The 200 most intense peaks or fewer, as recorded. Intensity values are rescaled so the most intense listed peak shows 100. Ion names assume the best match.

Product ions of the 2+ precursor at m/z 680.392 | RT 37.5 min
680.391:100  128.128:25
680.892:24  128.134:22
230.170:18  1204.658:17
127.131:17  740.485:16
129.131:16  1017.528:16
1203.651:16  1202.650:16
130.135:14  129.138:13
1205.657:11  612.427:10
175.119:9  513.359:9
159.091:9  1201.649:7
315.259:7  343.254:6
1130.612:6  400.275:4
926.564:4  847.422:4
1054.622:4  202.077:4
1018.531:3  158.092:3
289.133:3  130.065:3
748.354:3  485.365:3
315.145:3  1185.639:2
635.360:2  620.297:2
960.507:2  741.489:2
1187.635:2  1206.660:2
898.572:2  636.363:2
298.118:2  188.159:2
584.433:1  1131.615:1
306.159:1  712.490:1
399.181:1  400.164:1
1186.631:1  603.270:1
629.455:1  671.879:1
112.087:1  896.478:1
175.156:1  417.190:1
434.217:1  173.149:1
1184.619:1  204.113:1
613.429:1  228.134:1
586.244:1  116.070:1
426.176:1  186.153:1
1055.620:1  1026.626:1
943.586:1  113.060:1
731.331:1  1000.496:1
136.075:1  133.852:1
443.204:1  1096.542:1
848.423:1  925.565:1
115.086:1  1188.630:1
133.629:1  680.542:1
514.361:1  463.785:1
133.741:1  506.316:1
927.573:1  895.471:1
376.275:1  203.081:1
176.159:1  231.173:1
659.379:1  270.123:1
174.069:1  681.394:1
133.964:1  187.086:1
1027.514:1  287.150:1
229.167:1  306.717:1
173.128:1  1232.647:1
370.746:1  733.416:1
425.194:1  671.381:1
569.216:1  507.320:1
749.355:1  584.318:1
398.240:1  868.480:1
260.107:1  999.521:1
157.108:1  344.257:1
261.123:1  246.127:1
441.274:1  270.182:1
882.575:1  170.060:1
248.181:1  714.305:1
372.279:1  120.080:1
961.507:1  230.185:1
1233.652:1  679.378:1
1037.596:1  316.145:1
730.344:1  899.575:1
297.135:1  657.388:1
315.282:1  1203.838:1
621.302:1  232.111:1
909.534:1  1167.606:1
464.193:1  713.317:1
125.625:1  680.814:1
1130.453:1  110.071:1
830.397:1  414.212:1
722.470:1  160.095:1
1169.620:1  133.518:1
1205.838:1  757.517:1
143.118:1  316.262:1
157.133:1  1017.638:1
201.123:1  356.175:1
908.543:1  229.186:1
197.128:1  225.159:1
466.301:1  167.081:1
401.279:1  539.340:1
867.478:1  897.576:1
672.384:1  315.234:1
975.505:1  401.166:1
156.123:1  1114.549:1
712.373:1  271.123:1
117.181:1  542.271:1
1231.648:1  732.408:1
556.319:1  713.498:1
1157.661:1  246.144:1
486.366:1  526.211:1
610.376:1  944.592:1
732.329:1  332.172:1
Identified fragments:
112.09 → imm(R-NH3)
127.13 → reporter ion
128.13 → reporter ion
128.13 → reporter ion
129.13 → reporter ion
129.14 → reporter ion
130.14 → reporter ion
157.11 → y1-H2O
158.09 → y1-NH3
159.09 → imm(W)
160.10 → imm(W) isotope
175.12 → y1
228.13 → internal VQ
230.17 → whole tag
231.17 → whole tag isotope
232.11 → internal QM-CO
260.11 → internal QM
270.18 → internal GLV
287.15 → internal QW-CO
289.13 → y2-NH3
306.16 → y2
315.15 → internal QW
315.26 → a1
316.26 → a1 isotope
343.25 → b1
344.26 → b1 isotope
372.28 → a2
398.24 → internal GLVQ
400.28 → b2
401.28 → b2 isotope
414.21 → internal VQW
417.19 → y3-NH3
434.22 → y3
443.20 → internal QWQ
485.37 → a3
486.37 → a3 isotope
513.36 → b3
514.36 → b3 isotope
542.27 → internal VQWQ
584.43 → a4
603.27 → y4-NH3
612.43 → b4
613.43 → b4 isotope
620.30 → y4
621.30 → y4 isotope
671.38 → prec-H2O^2+
671.88 → prec-NH3^2+
672.38 → prec-NH3^2+ isotope
680.39 → prec^2+
680.89 → prec^2+ isotope
681.39 → prec^2+ 2nd isotope
712.49 → a5
713.50 → a5 isotope
722.47 → b5-H2O
731.33 → y5-NH3
732.33 → y5-NH3 isotope
740.49 → b5
741.49 → b5 isotope
748.35 → y5
749.36 → y5 isotope
830.40 → y6-NH3
847.42 → y6
848.42 → y6 isotope
898.57 → a6
899.58 → a6 isotope
909.53 → b6-NH3
926.56 → b6
927.57 → b6 isotope
960.51 → y7
961.51 → y7 isotope
1000.50 → y8-NH3
1017.53 → y8
1018.53 → y8 isotope
1026.63 → a7
1037.60 → b7-NH3
1054.62 → b7
1055.62 → b7 isotope
Sequence: (+229.16)-LGLVQWQMR, almost certain
Modifications: a TMT 6/10/11-plex tag on the N-terminus | Molecular formula: C59[13C]4H103N16[15N]O14S | Share of listed intensity explained: 73% | Neutral mass: 1358.769 Da

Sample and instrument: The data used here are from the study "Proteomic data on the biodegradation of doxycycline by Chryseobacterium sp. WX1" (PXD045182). The sample is from Chryseobacterium sp. P567. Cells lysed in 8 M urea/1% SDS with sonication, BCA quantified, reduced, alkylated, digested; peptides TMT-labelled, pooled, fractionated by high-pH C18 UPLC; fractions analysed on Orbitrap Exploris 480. Experimental condition: strain: WX1; material: cells; time: 24 h; medium: doxycycline degradation medium. Digestion was done with trypsin. Peptides were fragmented with HCD and the spectra were recorded on Orbitrap Exploris 480.